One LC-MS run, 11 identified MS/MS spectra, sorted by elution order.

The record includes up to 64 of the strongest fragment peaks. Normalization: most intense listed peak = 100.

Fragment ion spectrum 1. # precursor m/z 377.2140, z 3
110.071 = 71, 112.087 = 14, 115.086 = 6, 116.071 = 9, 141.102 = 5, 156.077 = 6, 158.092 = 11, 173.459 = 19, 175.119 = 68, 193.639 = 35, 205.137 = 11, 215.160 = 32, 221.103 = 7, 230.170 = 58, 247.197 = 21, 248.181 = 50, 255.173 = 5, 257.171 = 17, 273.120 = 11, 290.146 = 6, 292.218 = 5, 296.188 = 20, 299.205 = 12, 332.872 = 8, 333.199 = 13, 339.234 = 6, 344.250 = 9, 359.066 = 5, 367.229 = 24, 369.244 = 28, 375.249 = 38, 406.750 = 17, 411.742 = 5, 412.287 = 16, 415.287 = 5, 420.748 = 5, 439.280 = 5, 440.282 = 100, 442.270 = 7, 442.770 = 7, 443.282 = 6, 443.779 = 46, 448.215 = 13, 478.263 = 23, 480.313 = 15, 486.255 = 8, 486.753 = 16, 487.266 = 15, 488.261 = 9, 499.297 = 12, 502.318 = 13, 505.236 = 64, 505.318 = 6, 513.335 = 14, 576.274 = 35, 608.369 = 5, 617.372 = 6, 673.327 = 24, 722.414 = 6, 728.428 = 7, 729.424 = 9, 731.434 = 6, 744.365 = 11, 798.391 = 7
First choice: (+229.16)-RAPAGGTDR
ID confidence: 99%
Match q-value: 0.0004 | Species: Homo sapiens | Order taken from the database: G6-T7
Peaks accounted for: 112.087 (imm. R-NH3), 158.092 (y(1)-NH3), 175.119 (y(1)), 193.639 (b(1)^2+), 230.170 (whole tag), 273.120 (y(2)-NH3), 290.146 (y(2)), 333.199 (b(5)-NH3^2+), 411.742 (b(7)-H2O^2+), 420.748 (b(7)^2+), 440.282 (b(2)-NH3), 448.215 (y(4)), 478.263 (b(8)^2+), 505.236 (y(5)), 576.274 (y(6)), 608.369 (b(4)-NH3), 673.327 (y(7)), 722.414 (b(6)-NH3), 744.365 (y(8))

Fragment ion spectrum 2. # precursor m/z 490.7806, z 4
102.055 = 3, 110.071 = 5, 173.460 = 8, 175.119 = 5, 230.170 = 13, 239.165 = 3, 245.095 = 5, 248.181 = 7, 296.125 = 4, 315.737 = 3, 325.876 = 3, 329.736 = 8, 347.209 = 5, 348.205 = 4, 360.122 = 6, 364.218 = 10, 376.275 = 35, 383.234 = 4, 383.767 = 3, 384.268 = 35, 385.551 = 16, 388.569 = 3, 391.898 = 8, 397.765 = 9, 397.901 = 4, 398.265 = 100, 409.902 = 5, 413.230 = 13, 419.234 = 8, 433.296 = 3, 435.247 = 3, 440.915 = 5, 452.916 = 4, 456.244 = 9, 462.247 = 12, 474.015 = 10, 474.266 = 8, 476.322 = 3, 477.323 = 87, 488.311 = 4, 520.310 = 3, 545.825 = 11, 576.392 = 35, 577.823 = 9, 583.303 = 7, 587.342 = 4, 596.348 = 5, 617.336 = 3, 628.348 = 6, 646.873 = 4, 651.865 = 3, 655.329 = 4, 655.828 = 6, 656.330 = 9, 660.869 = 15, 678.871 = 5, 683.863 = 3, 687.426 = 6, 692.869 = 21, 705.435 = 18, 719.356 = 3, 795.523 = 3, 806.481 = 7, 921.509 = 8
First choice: (+229.16)-AK(+229.16)HPM(+15.99)DTEVTK(+229.16)
ID confidence: 90%
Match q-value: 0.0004 | Species: Homo sapiens | Order taken from the database: A1-K2, P4-M5
Peaks accounted for: 102.055 (imm. E), 110.071 (imm. H), 230.170 (whole tag), 239.165 (y(2)^2+), 245.095 (internal PM(+15.99)), 329.736 (b(2)^2+), 347.209 (b(5)^3+), 360.122 (internal PM(+15.99)D), 376.275 (y(1)), 385.551 (b(6)^3+), 398.265 (b(3)^2+), 419.234 (b(7)^3+), 462.247 (b(8)^3+), 477.323 (y(2)), 520.310 (b(5)^2+), 576.392 (y(3)), 577.823 (b(6)^2+), 583.303 (y(8)^2+), 628.348 (b(7)^2+), 683.863 (b(8)-H2O^2+), 687.426 (y(4)-H2O), 692.869 (b(8)^2+), 705.435 (y(4)), 795.523 (b(3)), 806.481 (y(5)), 921.509 (y(6))

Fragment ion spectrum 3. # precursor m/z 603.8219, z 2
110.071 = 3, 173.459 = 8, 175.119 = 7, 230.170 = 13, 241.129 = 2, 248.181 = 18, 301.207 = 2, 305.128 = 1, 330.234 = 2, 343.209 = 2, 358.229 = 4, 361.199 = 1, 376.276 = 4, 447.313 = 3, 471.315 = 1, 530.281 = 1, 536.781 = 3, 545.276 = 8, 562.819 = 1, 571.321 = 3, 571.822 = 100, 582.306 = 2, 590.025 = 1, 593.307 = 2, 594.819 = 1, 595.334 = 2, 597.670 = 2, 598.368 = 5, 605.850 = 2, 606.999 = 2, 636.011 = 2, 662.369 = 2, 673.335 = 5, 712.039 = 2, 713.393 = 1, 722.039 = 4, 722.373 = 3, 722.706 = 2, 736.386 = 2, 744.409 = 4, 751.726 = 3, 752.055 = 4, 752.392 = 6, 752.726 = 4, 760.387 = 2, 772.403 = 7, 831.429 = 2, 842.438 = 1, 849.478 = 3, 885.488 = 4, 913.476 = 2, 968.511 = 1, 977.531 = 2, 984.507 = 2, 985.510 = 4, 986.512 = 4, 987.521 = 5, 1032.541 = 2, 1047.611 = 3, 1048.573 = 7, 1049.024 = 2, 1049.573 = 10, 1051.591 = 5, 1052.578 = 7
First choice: (+229.16)-AEDQVLM(+15.99)R
ID confidence: 90%
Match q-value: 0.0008 | Species: Homo sapiens | Order taken from the database: E2-D3
Peaks accounted for: 175.119 (y(1)), 230.170 (whole tag), 301.207 (b(1)), 305.128 (y(2)-NH3), 545.276 (b(3)), 571.822 (p-CH4SO^2+), 594.819 (p-H2O^2+), 598.368 (y(5)-CH4SO), 662.369 (y(5)), 673.335 (b(4)), 713.393 (y(6)-CH4SO), 744.409 (a(5)), 772.403 (b(5)), 842.438 (y(7)-CH4SO), 885.488 (b(6))

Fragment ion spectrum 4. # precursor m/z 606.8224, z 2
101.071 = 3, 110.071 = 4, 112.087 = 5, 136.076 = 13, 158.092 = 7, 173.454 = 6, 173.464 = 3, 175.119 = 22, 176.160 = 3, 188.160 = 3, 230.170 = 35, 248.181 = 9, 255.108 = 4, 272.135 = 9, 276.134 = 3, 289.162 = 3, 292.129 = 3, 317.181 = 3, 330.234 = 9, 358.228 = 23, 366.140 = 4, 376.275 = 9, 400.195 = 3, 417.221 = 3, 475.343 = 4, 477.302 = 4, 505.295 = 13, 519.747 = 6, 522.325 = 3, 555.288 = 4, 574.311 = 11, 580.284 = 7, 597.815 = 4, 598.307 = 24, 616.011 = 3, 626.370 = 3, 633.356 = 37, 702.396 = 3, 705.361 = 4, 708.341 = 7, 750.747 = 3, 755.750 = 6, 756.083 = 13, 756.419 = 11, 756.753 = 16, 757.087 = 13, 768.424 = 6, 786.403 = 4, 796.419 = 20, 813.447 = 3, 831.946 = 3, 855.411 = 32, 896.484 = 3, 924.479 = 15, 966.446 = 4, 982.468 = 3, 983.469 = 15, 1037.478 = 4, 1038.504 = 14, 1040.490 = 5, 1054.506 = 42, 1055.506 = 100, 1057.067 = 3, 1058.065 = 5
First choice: (+229.16)-QFQYQNR
ID confidence: 99%
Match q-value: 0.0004 | Species: Homo sapiens | Order taken from the database: none
Peaks accounted for: 101.071 (imm. Q), 112.087 (imm. R-NH3), 136.076 (imm. Y), 158.092 (y(1)-NH3), 175.119 (y(1)), 230.170 (whole tag), 272.135 (y(2)-NH3), 276.134 (internal FQ), 289.162 (y(2)), 292.129 (internal QY), 330.234 (a(1)), 358.228 (b(1)), 400.195 (y(3)-NH3), 417.221 (y(3)), 477.302 (a(2)), 505.295 (b(2)), 580.284 (y(4)), 597.815 (p-H2O^2+), 598.307 (p-NH3^2+), 633.356 (b(3)), 708.341 (y(5)), 768.424 (a(4)), 796.419 (b(4)), 855.411 (y(6)), 896.484 (a(5)), 924.479 (b(5))

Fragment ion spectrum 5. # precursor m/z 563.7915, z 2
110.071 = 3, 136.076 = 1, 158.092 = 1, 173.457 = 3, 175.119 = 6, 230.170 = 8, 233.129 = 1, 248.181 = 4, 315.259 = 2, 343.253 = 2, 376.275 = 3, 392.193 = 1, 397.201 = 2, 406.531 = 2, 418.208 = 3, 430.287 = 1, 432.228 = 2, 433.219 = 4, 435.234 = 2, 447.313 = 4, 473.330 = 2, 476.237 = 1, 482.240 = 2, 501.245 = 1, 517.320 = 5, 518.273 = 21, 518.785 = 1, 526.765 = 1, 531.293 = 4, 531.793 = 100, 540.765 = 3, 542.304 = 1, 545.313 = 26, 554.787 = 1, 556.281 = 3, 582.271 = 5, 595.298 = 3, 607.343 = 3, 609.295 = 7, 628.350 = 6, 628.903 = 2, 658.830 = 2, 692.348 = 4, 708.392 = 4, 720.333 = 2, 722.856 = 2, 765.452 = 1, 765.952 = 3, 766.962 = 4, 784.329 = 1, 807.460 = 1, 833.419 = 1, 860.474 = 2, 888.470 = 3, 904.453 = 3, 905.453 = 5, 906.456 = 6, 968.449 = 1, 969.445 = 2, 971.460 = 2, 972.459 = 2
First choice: (+229.16)-LSDM(+15.99)PYR
ID confidence: 98%
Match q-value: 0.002 | Species: Homo sapiens | Order taken from the database: P5-Y6
Peaks accounted for: 136.076 (imm. Y), 158.092 (y(1)-NH3), 175.119 (y(1)), 230.170 (whole tag), 315.259 (a(1)), 343.253 (b(1)), 418.208 (y(3)-NH3), 430.287 (b(2)), 435.234 (y(3)), 517.320 (a(3)), 518.273 (y(4)-CH4SO), 531.793 (p-CH4SO^2+), 545.313 (b(3)), 554.787 (p-H2O^2+), 582.271 (y(4)), 628.350 (b(4)-CH4SO), 692.348 (b(4)), 720.333 (y(6)-CH4SO), 784.329 (y(6)), 888.470 (b(6)-CH4SO)

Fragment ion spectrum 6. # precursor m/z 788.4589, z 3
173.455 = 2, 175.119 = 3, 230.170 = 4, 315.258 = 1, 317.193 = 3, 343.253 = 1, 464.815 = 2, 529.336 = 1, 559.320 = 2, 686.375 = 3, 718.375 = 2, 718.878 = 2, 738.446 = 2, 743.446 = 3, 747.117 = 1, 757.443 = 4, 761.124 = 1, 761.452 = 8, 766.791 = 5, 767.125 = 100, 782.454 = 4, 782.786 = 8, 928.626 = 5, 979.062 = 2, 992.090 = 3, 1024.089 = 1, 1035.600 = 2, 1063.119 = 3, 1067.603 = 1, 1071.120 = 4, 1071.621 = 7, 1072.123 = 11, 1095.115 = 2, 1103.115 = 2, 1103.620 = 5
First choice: (+229.16)-ILK(+229.16)DEM(+15.99)NK(+229.16)EIEAAR
ID confidence: 90%
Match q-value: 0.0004 | Species: Homo sapiens | Order taken from the database: L2-D4, M6-E9, I10-E11
Peaks accounted for: 175.119 (y(1)), 230.170 (whole tag), 315.258 (a(1)), 317.193 (y(3)), 343.253 (b(1)), 464.815 (b(4)^2+), 529.336 (b(5)^2+), 559.320 (y(5)), 686.375 (y(10)-CH4SO^2+), 718.375 (y(10)^2+), 718.878 (y(10)^2+ isotope), 767.125 (p-CH4SO^3+), 782.454 (p-H2O^3+), 782.786 (p-NH3^3+), 928.626 (b(4)), 1024.089 (b(11)^2+)

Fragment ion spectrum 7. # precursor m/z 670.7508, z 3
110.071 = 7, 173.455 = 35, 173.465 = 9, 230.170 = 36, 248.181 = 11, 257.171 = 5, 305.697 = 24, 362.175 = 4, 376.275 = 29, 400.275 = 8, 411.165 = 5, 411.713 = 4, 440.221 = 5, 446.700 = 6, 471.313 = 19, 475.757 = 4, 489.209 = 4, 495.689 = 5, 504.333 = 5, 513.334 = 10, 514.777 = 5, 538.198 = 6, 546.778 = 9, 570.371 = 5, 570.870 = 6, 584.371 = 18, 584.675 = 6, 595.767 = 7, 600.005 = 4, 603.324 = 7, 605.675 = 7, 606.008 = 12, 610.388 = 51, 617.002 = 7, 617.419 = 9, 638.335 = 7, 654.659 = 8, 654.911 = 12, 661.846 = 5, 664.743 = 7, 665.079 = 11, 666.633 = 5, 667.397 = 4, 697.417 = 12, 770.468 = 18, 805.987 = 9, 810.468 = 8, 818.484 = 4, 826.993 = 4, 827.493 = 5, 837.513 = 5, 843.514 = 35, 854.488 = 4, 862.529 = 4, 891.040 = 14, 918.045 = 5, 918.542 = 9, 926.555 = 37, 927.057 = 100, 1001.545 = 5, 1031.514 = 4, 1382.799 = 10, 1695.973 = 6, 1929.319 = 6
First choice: (+229.16)-GLAPQNK(+229.16)PELQK(+229.16)
ID confidence: 99%
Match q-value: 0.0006 | Species: Homo sapiens | Order taken from the database: P4-N6, P8-E9
Peaks accounted for: 230.170 (whole tag), 376.275 (y(1)), 400.275 (b(2)), 471.313 (b(3)), 504.333 (y(2)), 584.371 (b(7)^2+), 617.419 (y(3)), 664.743 (p-H2O^3+), 665.079 (p-NH3^3+), 697.417 (b(9)^2+), 770.468 (y(9)^2+), 805.987 (y(10)^2+), 810.468 (b(6)), 843.514 (y(5)), 862.529 (y(11)^2+)

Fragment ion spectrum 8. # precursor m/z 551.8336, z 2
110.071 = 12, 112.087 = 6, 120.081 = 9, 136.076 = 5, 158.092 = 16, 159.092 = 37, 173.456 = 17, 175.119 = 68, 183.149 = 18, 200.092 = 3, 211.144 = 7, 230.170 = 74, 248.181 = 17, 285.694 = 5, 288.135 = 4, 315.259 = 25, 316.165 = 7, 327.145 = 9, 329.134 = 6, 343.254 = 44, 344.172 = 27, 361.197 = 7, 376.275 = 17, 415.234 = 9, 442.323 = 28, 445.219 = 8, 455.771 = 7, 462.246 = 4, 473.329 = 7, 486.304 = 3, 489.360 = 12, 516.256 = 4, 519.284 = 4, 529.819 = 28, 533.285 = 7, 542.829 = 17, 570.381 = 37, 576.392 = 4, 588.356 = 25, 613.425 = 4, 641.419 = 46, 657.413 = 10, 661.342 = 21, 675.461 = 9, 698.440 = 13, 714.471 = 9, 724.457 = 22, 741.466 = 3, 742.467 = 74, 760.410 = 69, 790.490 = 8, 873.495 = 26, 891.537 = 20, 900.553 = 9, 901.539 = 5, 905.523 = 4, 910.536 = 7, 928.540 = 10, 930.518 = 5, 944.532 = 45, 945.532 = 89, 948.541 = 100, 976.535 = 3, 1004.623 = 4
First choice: (+229.16)-IVQATWR
ID confidence: 99%
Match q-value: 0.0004 | Species: Homo sapiens | Order taken from the database: none
Peaks accounted for: 112.087 (imm. R-NH3), 158.092 (y(1)-NH3), 159.092 (imm. W), 175.119 (y(1)), 230.170 (whole tag), 288.135 (internal TW), 315.259 (a(1)), 343.254 (b(1)), 344.172 (y(2)-NH3), 361.197 (y(2)), 442.323 (b(2)), 445.219 (y(3)-NH3), 462.246 (y(3)), 516.256 (y(4)-NH3), 533.285 (y(4)), 542.829 (p-H2O^2+), 570.381 (b(3)), 613.425 (a(4)), 641.419 (b(4)), 661.342 (y(5)), 714.471 (a(5)), 724.457 (b(5)-H2O), 742.467 (b(5)), 760.410 (y(6)), 900.553 (a(6)), 910.536 (b(6)-H2O), 928.540 (b(6))

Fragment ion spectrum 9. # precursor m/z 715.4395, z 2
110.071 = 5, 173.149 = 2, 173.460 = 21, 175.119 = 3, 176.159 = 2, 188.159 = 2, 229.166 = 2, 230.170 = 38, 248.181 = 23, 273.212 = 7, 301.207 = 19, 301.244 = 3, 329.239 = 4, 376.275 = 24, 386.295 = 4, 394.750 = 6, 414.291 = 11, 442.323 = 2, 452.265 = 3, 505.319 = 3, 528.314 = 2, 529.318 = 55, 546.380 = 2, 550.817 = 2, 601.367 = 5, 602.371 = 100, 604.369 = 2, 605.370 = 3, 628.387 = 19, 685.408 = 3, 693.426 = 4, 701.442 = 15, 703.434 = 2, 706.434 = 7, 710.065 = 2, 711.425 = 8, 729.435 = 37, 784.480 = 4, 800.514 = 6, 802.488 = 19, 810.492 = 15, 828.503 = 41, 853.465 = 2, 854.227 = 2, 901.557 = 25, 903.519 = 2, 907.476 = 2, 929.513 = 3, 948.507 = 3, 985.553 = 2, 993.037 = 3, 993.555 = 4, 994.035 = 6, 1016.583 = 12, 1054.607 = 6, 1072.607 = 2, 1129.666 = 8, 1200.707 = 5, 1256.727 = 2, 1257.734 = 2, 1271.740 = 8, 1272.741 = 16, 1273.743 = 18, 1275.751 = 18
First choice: (+229.16)-ALDVTVPEK(+229.16)
ID confidence: 99%
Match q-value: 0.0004 | Species: Homo sapiens | Order taken from the database: none
Peaks accounted for: 230.170 (whole tag), 273.212 (a(1)), 301.207 (b(1)), 376.275 (y(1)), 386.295 (a(2)), 414.291 (b(2)), 505.319 (y(2)), 529.318 (b(3)), 602.371 (y(3)), 628.387 (b(4)), 701.442 (y(4)), 706.434 (p-H2O^2+), 711.425 (b(5)-H2O), 729.435 (b(5)), 784.480 (y(5)-H2O), 802.488 (y(5)), 810.492 (b(6)-H2O), 828.503 (b(6)), 901.557 (y(6)), 1016.583 (y(7)), 1054.607 (b(8)), 1129.666 (y(8))

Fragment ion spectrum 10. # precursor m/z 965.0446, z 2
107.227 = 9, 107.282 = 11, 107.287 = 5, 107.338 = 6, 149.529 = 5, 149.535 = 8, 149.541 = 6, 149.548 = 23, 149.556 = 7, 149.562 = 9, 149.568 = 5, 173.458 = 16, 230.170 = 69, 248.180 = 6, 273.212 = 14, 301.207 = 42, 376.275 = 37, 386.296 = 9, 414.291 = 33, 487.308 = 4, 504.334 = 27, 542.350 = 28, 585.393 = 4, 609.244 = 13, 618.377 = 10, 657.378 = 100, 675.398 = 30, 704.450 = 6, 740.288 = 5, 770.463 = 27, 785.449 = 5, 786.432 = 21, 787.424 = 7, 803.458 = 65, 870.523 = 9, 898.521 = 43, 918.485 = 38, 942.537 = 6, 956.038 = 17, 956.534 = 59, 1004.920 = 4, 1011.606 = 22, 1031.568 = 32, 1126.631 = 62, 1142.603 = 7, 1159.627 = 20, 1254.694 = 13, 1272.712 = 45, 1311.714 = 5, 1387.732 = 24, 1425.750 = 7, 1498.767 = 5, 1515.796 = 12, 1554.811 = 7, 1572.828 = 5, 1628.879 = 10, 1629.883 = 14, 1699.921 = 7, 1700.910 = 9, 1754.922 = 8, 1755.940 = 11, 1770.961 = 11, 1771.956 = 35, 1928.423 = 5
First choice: (+229.16)-ALQDLQLDQGNQK(+229.16)
ID confidence: 99%
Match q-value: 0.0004 | Species: Homo sapiens | Order taken from the database: none
Peaks accounted for: 230.170 (whole tag), 273.212 (a(1)), 301.207 (b(1)), 376.275 (y(1)), 386.296 (a(2)), 414.291 (b(2)), 487.308 (y(2)-NH3), 504.334 (y(2)), 542.350 (b(3)), 618.377 (y(3)), 657.378 (b(4)), 675.398 (y(4)), 770.463 (b(5)), 786.432 (y(5)-NH3), 803.458 (y(5)), 870.523 (a(6)), 898.521 (b(6)), 918.485 (y(6)), 956.038 (p-H2O^2+), 956.534 (p-NH3^2+), 1011.606 (b(7)), 1031.568 (y(7)), 1126.631 (b(8)), 1142.603 (y(8)-NH3), 1159.627 (y(8)), 1254.694 (b(9)), 1272.712 (y(9)), 1311.714 (b(10)), 1387.732 (y(10)), 1425.750 (b(11)), 1498.767 (y(11)-NH3), 1515.796 (y(11)), 1628.879 (y(12)), 1629.883 (y(12) isotope)

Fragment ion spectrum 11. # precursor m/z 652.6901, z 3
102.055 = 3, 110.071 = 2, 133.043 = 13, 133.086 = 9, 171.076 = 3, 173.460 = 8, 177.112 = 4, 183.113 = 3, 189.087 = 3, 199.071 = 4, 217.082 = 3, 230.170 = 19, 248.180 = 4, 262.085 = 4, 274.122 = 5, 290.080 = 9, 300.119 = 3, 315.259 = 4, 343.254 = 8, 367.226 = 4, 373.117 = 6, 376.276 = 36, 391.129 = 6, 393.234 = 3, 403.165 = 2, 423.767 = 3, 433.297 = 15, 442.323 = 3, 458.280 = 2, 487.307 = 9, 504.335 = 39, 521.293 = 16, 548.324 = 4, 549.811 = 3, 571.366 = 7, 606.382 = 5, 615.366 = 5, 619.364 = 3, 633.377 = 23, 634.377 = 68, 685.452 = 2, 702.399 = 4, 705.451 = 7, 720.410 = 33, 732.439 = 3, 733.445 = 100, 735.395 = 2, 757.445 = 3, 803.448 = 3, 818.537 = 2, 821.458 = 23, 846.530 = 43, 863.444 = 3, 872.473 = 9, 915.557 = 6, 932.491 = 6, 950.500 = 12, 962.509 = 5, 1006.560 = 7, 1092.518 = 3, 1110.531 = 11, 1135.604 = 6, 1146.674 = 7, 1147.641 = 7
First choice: (+229.16)-YGALVIC(+57.02)ETSEQK(+229.16)
ID confidence: 99%
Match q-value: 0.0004 | Species: Homo sapiens | Order taken from the database: G2-A3
Peaks accounted for: 102.055 (imm. E), 133.043 (imm. C(cam)), 171.076 (internal TS-H2O), 189.087 (internal TS), 199.071 (internal SE-H2O), 217.082 (internal SE), 230.170 (whole tag), 262.085 (internal C(+57.02)E-CO), 274.122 (internal IC(+57.02)), 290.080 (internal C(+57.02)E), 373.117 (internal C(+57.02)ET-H2O), 376.276 (y(1)), 391.129 (internal C(+57.02)ET), 393.234 (b(1)), 403.165 (internal IC(+57.02)E), 487.307 (y(2)-NH3), 504.335 (y(2)), 521.293 (b(3)), 606.382 (a(4)), 615.366 (y(3)-H2O), 633.377 (y(3)), 634.377 (b(4)), 702.399 (y(4)-H2O), 705.451 (a(5)), 720.410 (y(4)), 733.445 (b(5)), 803.448 (y(5)-H2O), 818.537 (a(6)), 821.458 (y(5)), 846.530 (b(6)), 932.491 (y(6)-H2O), 950.500 (y(6)), 1006.560 (b(7)), 1092.518 (y(7)-H2O), 1110.531 (y(7)), 1135.604 (b(8))

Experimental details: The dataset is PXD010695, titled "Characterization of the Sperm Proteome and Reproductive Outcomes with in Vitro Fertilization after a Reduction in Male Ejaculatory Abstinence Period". Sample: Homo sapiens. Enzymatic digestion was performed using trypsin. Instrument: Orbitrap Fusion, HCD.